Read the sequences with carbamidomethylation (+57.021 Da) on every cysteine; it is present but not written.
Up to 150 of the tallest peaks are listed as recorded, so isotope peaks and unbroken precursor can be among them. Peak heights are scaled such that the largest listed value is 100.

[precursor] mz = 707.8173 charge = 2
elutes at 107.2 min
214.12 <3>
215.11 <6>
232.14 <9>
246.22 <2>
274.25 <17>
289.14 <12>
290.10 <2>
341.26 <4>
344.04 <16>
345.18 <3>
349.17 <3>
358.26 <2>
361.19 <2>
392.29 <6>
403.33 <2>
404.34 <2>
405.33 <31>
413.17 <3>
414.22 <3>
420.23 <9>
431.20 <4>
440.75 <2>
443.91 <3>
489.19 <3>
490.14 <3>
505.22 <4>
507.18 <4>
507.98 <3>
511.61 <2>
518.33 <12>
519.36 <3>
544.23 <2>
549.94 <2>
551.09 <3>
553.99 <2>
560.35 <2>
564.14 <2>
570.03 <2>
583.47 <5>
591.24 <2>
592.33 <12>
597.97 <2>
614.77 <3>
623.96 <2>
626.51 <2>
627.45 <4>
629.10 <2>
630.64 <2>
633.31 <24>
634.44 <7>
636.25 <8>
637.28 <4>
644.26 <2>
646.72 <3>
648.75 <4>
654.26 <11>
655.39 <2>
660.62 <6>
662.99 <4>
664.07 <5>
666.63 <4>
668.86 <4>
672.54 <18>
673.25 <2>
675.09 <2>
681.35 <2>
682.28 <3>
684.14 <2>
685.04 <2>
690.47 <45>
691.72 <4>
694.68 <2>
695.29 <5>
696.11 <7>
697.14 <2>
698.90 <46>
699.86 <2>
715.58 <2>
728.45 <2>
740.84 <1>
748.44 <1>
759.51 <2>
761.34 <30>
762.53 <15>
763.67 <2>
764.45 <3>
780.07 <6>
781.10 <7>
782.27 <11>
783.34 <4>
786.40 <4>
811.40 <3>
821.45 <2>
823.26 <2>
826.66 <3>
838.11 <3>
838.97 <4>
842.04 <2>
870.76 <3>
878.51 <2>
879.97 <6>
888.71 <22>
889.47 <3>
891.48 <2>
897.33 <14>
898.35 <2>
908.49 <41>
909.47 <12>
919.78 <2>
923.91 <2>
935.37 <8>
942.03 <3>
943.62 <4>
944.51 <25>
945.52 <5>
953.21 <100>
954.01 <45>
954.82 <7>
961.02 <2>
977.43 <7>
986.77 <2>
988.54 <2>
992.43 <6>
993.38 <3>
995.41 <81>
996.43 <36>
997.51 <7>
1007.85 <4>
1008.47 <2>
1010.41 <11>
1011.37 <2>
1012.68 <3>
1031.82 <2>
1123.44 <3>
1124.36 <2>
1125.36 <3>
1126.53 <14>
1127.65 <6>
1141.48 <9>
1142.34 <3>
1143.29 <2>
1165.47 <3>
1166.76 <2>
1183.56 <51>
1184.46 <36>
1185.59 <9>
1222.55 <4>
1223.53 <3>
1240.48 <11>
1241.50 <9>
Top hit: ACGMSFQDLMVR
Match confidence: 0.99
PTMs: only the fixed ones | Formula: C58H95N17O18S3 | Theoretical neutral mass: 1413.6203 Da | Explained intensity: 53% | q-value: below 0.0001
Interpreted peaks: 274.25 is y_2, 405.33 is y_3, 518.33 is y_4, 633.31 is y_5, 761.34 is y_6, 908.49 is y_7, 995.41 is y_8, 1126.53 is y_9, 1183.56 is y_10, 592.33 is y_10²⁺, 672.54 is y_11²⁺, 232.14 is b_2, 289.14 is b_3, 420.23 is b_4, 507.18 is b_5, 654.26 is b_6, 782.27 is b_7, 897.33 is b_8, 1010.41 is b_9, 1141.48 is b_10, 1240.48 is b_11, 891.48 is y_7-NH3, 214.12 is b_2-H2O, 489.19 is b_5-H2O, 636.25 is b_6-H2O, 992.43 is b_9-H2O, 1123.44 is b_10-H2O, 1222.55 is b_11-H2O, 698.90 is precursor-H2O²⁺, 519.36 is y_4 iso1, 634.44 is y_5 iso1, 637.28 is b_6-H2O iso1, 655.39 is b_6 iso1, 762.53 is y_6 iso1, 783.34 is b_7 iso1, 898.35 is b_8 iso1, 909.47 is y_7 iso1, 996.43 is y_8 iso1, 1011.37 is b_9 iso1, 1127.65 is y_9 iso1, 1142.34 is b_10 iso1, 1184.46 is y_10 iso1, 1241.50 is b_11 iso1

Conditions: The sample is from Magallana gigas. The sample: material: gill mitochondria; extract: phosphoprotein-enriched mitochondrial proteins. Peptides were produced with trypsin as the protease. MS2 fragmentation method: CID. Fragment m/z values are accurate only to about 0.5.